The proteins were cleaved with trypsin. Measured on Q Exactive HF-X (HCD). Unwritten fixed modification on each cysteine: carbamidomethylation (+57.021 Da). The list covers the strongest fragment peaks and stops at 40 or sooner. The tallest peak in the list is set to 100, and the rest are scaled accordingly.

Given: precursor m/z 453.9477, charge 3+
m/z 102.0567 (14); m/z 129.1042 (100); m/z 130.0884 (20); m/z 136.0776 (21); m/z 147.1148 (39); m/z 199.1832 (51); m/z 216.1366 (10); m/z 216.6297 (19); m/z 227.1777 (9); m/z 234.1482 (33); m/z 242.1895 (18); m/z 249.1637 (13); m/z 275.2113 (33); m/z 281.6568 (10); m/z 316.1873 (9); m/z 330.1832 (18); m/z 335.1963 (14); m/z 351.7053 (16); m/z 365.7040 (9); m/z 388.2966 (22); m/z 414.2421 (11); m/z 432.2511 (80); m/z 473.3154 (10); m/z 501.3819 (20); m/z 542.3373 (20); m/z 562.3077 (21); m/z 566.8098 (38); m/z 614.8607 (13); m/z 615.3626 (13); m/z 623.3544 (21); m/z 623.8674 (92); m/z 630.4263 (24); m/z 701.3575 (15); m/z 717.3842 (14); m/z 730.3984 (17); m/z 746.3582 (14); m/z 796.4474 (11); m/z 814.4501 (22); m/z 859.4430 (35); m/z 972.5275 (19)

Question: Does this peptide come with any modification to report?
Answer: None.

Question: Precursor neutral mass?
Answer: From (m/z − 1.00728) × 3 we get 1358.821 Da.

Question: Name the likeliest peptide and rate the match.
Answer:
  IYREPAEIIKK [0.90]

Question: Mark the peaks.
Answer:
imm. E: 102.06
y1-H2O: 129.10
y1-NH3: 130.09
imm. Y: 136.08
y1: 147.11
internal-II-CO: 199.18
internal-II: 227.18
internal-IK: 242.19
a2: 249.16
y2: 275.21
b4 2+: 281.66
b5 2+: 330.18
b6 2+: 365.70
y3: 388.30
y4: 501.38
y9 2+: 542.34
b4: 562.31
y10-H2O 2+: 614.86
y10-NH3 2+: 615.36
y10 2+: 623.87
y5: 630.43
b6: 730.40
b7: 859.44
b8: 972.53

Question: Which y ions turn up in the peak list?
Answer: y1, y2, y3, y4, y5, y9 and y10.